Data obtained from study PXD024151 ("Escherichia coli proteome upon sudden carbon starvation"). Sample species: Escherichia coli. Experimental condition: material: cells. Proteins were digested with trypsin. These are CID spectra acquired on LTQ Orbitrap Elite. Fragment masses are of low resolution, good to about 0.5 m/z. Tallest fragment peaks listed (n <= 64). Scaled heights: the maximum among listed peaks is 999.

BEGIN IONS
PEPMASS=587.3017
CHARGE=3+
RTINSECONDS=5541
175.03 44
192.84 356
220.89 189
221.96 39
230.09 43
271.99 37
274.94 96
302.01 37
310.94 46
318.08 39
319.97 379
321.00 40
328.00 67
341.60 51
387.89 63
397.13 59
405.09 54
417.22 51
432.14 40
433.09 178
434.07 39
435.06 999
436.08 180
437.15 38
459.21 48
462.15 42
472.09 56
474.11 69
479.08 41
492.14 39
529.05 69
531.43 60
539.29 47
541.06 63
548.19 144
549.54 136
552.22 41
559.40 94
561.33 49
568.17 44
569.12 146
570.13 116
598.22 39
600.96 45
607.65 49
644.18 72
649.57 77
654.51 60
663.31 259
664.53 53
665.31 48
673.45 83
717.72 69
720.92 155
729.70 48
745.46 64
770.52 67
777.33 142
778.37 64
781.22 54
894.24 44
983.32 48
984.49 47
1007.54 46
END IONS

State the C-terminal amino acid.
Arginine, written R.

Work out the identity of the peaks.
435.06: y3, 319.97: b3, 192.84: a2, 663.31: y5 or b12++, 220.89: b2, 436.08: y3 iso1, 433.09: b4, 720.92: y12++, 548.19: y4, 777.33: y6, 549.54: b10++, 274.94: y4++, 778.37: y6 iso1, 983.32: b9, 175.03: y1, 434.07: b4 iso1, 492.14: b9++, 302.01: b3-H2O

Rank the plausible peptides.
GYVLQGHDINDLPYR
How sure: 0.99
Close rivals: -

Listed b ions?
b2, b3, b4, b9 and b10.

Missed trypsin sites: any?
None.